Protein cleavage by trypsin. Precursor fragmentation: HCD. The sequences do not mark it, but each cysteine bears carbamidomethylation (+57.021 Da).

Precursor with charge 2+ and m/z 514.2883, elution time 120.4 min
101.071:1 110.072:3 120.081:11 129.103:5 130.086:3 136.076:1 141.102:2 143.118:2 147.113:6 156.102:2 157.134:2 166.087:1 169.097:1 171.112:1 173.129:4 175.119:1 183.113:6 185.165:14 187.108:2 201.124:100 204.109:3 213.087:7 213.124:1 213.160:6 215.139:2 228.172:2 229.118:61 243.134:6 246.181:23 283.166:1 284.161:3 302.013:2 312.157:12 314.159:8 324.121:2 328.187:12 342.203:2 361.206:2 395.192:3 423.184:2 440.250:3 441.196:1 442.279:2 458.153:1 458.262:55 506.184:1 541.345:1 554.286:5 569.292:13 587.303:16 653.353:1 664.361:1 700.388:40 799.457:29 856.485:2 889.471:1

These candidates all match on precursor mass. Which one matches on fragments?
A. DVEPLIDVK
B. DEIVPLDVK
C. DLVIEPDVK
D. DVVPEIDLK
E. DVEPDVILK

Which one? C, DLVIEPDVK.

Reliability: very strong
Ion assignments:
| m/z | ion |
|---|---|
| 129.103 | y1-H2O |
| 130.086 | y1-NH3 |
| 147.113 | y1 |
| 185.165 | int. LV-CO |
| 201.124 | a2 |
| 213.087 | int. PD |
| 213.160 | int. LV |
| 215.139 | int. IE-CO |
| 228.172 | y2-H2O |
| 229.118 | b2 |
| 243.134 | int. IE |
| 246.181 | y2 |
| 312.157 | int. PDV |
| 328.187 | b3 |
| 342.203 | int. VIE |
| 361.206 | y3 |
| 440.250 | y4-H2O |
| 441.196 | int. EPDV |
| 458.262 | y4 |
| 569.292 | y5-H2O |
| 587.303 | y5 |
| 700.388 | y6 |
| 799.457 | y7 |